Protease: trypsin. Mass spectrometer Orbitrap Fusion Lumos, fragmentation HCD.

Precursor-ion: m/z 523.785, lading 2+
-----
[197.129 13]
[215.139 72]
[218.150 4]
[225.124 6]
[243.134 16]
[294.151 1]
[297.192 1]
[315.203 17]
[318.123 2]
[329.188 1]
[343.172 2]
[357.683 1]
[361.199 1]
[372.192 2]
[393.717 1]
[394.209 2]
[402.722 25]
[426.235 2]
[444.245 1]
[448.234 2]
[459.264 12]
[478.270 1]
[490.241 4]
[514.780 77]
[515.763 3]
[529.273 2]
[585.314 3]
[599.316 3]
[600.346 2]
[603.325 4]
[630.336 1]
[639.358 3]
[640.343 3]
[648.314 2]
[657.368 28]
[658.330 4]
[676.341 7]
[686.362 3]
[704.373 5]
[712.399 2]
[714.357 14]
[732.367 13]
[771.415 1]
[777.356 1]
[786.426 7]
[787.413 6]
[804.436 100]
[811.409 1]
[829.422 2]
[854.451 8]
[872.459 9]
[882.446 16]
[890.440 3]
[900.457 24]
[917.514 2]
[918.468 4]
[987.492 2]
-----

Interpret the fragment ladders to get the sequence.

At charge 2+, a precursor m/z of 523.785 gives a neutral mass of 1045.555 Da.

y ladder (C-terminus first), start = water + proton (19.018):
y2 218.150: +199.132 = tentatively A + K, order unknown
y3 315.203: +97.053 = P
y4 444.245: +129.042 = E
y5 600.346: +156.101 = R
y6 657.368: +57.022 = G
y7 804.436: +147.068 = F
y8 917.514: +113.078 = L/I
From the last y ion to the intact peptide (MH+): 129.05 = E

The b series is read from the N-terminus and starts from a proton (1.007):
b2 243.134: +242.127 = tentatively E + L/I, or K + N, order unknown
b(n) 603.325: +360.191 = unidentified residues
b(n) 732.367: +129.042 = E
b(n) 829.422: +97.055 = P
b(n) 900.457: +71.035 = A
Between the last b ion and the whole peptide (MH+ - H2O): 128.10 = K

Calculated mass 1045.556 Da; matched peptide EIFGREPAK. The mass differences alone cannot distinguish L from I.

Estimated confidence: confident, 99%
What each peak is: 215.139 is a2, 218.150 is y2, 225.124 is b2-H2O, 243.134 is b2, 297.192 is y3-H2O, 315.203 is y3, 329.188 is y6²⁺, 343.172 is int(GRE), 357.683 is b6-H2O²⁺, 361.199 is int(FGR), 372.192 is b3-H2O, 393.717 is y7-H2O²⁺, 394.209 is y7-NH3²⁺, 402.722 is y7²⁺, 426.235 is y4-H2O, 444.245 is y4, 459.264 is y8²⁺, 490.241 is int(FGRE), 514.780 is prec-H2O²⁺, 585.314 is b5-H2O, 600.346 is y5, 603.325 is b5, 639.358 is y6-H2O, 640.343 is y6-NH3, 657.368 is y6, 704.373 is a6, 714.357 is b6-H2O, 732.367 is b6, 786.426 is y7-H2O, 787.413 is y7-NH3, 804.436 is y7, 811.409 is b7-H2O, 829.422 is b7, 872.459 is a8, 882.446 is b8-H2O, 900.457 is b8, 917.514 is y8